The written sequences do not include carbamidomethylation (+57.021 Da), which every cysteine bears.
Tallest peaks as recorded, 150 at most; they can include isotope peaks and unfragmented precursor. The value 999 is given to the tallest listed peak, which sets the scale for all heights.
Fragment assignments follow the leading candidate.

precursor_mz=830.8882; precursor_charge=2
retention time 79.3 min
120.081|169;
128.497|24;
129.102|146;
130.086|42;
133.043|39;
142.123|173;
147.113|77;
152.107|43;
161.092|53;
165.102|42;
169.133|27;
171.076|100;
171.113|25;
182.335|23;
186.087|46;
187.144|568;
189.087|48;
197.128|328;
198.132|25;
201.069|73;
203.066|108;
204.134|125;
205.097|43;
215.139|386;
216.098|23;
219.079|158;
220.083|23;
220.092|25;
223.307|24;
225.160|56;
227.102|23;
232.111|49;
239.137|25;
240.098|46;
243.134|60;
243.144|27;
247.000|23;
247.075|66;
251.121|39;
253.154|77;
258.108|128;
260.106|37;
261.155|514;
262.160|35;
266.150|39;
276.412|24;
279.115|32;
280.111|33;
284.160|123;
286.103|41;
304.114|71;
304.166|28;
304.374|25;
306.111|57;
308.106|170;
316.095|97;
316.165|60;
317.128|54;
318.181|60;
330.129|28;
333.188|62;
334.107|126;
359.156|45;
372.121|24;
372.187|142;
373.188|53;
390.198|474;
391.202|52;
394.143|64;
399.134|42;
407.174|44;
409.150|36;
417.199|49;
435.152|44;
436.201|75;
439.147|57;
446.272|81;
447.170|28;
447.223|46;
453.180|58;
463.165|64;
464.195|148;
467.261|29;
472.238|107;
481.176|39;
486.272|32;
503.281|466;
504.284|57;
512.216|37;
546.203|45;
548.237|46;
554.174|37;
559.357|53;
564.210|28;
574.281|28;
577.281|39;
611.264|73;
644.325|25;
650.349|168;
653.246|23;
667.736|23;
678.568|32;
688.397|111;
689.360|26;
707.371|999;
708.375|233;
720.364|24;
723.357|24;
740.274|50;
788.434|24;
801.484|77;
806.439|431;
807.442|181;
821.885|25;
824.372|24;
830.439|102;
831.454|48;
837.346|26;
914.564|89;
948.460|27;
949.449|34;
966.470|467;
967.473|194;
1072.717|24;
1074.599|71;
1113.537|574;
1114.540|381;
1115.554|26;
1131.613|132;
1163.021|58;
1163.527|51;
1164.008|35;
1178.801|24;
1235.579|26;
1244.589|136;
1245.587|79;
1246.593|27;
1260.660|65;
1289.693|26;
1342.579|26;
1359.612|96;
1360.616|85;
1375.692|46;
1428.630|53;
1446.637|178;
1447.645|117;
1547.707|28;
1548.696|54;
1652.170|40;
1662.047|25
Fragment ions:
120.081,imm F
129.102,y1-H2O
130.086,y1-NH3
133.043,imm C(cam)
147.113,y1
161.092,internal TS-CO
171.076,internal TS-H2O
187.144,a2
189.087,internal TS
197.128,b2-H2O
198.132,b2-H2O isotope
203.066,internal SN(deam)
204.134,y2
205.097,internal GF
215.139,b2
219.079,internal N(deam)M-CO
220.083,internal N(deam)M-CO isotope
232.111,internal CV-CO
243.134,internal LE
243.144,y3-H2O
247.075,internal N(deam)M
251.121,internal MF-CO
260.106,internal CV
261.155,y3
262.160,y3 isotope
279.115,internal MF
280.111,internal FC-CO
284.160,b3-H2O
286.103,internal TSN(deam)-H2O
304.114,internal TSN(deam)
304.166,internal VGF
308.106,internal FC
316.095,internal SN(deam)M-H2O
317.128,internal CVG
318.181,internal GFL
334.107,internal SN(deam)M
372.187,y4-H2O
373.188,y4-H2O isotope
390.198,y4
391.202,y4 isotope
394.143,internal N(deam)MF
407.174,internal FCV
417.199,b4
435.152,internal TSN(deam)M
439.147,internal MFC
447.223,internal GFLE
464.195,internal FCVG
481.176,internal SN(deam)MF
503.281,y5
504.284,y5 isotope
548.237,b5
554.174,internal N(deam)MFC
650.349,y6
689.360,y7-H2O
707.371,y7
708.375,y7 isotope
788.434,y8-H2O
806.439,y8
807.442,y8 isotope
821.885,parent-H2O(2+)
948.460,y9-H2O
949.449,y9-NH3
966.470,y9
967.473,y9 isotope
1113.537,y10
1114.540,y10 isotope
1244.589,y11
1245.587,y11 isotope
1246.593,y11 2nd isotope
1342.579,y12-NH3
1359.612,y12
1360.616,y12 isotope
1428.630,y13-H2O
1446.637,y13
1447.645,y13 isotope
Rank 1: ITSN(deam)MFCVGFLEGGK
Estimated probability: 0.99
Precursor error: -1.1 ppm
Bonds covered: 13 of 14
Precursor neutral mass: 1659.762 Da
Stretches of unproven order: I1-T2

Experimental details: Organism of origin: Homo sapiens. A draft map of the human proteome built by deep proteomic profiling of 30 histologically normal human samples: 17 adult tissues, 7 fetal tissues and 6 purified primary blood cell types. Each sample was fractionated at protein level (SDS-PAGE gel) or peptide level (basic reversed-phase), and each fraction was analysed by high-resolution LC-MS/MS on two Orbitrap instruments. Sample conditions: clinical group: histologically normal; time: adult; material: pancreas; extract: basic reversed-phase peptide fractionation; method: basic reversed-phase fractionation, LTQ Orbitrap Elite; fraction: 23. Protease: trypsin. Tandem mass spectra were obtained by HCD.